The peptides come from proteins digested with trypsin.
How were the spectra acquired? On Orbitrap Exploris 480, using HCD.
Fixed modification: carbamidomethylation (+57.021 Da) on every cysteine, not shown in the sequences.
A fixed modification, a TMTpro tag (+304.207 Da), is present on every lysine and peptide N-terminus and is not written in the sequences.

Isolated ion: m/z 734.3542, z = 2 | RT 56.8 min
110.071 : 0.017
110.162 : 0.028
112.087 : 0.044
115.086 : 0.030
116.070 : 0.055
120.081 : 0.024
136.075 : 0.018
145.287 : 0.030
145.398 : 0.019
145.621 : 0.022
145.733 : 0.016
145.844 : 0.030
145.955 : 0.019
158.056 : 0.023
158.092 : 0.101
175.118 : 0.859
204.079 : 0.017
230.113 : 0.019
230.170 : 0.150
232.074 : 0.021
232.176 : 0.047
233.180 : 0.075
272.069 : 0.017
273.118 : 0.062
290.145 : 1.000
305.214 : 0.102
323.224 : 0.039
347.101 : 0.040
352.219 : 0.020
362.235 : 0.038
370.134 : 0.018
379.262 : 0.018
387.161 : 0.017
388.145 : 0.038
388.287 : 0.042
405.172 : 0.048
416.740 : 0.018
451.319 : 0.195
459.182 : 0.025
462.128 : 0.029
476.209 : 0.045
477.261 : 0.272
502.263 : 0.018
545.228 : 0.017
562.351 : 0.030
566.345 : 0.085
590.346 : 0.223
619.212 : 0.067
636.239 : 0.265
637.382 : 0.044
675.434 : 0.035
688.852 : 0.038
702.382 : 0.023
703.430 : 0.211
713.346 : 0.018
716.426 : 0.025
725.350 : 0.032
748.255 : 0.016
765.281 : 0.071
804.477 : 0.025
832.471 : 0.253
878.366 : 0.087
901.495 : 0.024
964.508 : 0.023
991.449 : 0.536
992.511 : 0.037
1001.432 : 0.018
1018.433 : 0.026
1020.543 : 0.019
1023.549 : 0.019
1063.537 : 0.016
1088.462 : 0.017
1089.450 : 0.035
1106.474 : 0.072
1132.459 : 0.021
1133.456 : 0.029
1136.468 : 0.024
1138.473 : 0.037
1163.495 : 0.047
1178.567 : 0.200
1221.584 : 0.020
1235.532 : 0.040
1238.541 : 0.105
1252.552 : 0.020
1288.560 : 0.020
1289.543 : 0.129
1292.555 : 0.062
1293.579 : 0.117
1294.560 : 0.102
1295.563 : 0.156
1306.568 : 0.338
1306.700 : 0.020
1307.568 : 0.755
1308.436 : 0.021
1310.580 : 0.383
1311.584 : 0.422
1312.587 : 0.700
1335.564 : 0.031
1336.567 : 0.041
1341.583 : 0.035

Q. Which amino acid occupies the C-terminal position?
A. Arginine, i.e. R.

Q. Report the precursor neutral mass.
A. 1466.694 Da = 2 × (m/z − 1.00728).

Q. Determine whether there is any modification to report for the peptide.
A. Negative.

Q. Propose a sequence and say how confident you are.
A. GDLLECADDR (confidence 99%)

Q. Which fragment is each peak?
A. 112.087 [imm R-17], 158.092 [y1-17], 175.118 [y1], 204.079 [CA-28 internal], 232.074 [CA internal], 273.118 [y2-17], 290.145 [y2], 305.214 [cleaved tag], 347.101 [CAD internal], 362.235 [b1], 387.161 [y3-18], 388.145 [y3-17], 405.172 [y3], 459.182 [y4-17], 462.128 [CADD internal], 476.209 [y4], 477.261 [b2], 545.228 [y9-17(2+)], 562.351 [a3], 590.346 [b3], 619.212 [y5-17], 636.239 [y5], 675.434 [a4], 703.430 [b4], 725.350 [precursor-18(2+)], 748.255 [y6-17], 765.281 [y6], 804.477 [a5], 832.471 [b5], 878.366 [y7], 991.449 [y8], 1063.537 [b7], 1088.462 [y9-18], 1089.450 [y9-17], 1106.474 [y9], 1178.567 [b8]

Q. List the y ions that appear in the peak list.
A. y1, y2, y3, y4, y5, y6, y7, y8 and y9.

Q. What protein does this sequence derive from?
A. Albumin (ALB, P02768), residues 272 to 281; the same sequence is also encoded elsewhere (other genes: 1).